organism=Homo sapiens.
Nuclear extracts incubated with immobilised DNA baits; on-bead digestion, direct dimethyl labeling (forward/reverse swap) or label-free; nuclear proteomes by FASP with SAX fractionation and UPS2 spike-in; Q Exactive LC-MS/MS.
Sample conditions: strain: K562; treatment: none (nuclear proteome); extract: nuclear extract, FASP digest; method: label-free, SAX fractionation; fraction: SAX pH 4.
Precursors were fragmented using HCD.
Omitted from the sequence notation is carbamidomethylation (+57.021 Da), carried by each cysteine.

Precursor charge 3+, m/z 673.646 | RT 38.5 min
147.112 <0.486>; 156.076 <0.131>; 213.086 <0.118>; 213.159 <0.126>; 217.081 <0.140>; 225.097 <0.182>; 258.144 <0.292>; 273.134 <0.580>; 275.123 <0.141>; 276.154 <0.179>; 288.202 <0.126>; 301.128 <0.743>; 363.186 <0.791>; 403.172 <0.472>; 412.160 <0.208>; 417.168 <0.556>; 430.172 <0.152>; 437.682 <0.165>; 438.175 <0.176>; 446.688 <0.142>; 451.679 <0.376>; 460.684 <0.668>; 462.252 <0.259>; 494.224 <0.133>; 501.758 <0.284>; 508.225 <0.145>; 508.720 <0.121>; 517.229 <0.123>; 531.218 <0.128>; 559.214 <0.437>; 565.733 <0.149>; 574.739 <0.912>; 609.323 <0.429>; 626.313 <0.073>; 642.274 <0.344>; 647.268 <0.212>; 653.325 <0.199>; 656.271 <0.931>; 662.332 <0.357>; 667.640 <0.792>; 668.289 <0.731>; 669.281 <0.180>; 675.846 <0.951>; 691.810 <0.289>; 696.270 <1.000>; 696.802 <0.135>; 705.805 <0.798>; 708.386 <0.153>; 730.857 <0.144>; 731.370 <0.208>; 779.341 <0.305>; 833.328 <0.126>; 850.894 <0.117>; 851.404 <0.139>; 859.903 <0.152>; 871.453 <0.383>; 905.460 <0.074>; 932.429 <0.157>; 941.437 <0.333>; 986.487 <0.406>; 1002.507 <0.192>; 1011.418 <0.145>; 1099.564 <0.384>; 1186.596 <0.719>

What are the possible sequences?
{"HYEEHHSIDYVFVSEK": 0.99}

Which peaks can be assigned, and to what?
  147.112 y1
  217.081 int. SE
  225.097 int. HS
  258.144 y2-H2O
  273.134 a2
  275.123 int. HH
  276.154 y2
  301.128 b2
  363.186 y3
  412.160 b3-H2O
  417.168 b6²⁺
  430.172 b3
  451.679 b7-H2O²⁺
  460.684 b7²⁺
  462.252 y4
  508.225 b8-H2O²⁺
  517.229 b8²⁺
  531.218 a4
  559.214 b4
  565.733 b9-H2O²⁺
  574.739 b9²⁺
  609.323 y5
  647.268 b10-H2O²⁺
  653.325 y11-H2O²⁺
  656.271 b10²⁺
  662.332 y11²⁺
  667.640 precursor-H2O³⁺
  696.270 b5
  696.802 b11-H2O²⁺
  705.805 b11²⁺
  708.386 y6
  730.857 y12²⁺
  779.341 b12²⁺
  833.328 b6
  850.894 y14-H2O²⁺
  859.903 y14²⁺
  871.453 y7
  932.429 y15-H2O²⁺
  941.437 y15²⁺
  986.487 y8
  1099.564 y9
  1186.596 y10

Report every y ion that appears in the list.
y1, y2, y3, y4, y5, y6, y7, y8, y9, y10, y11, y12, y14 and y15.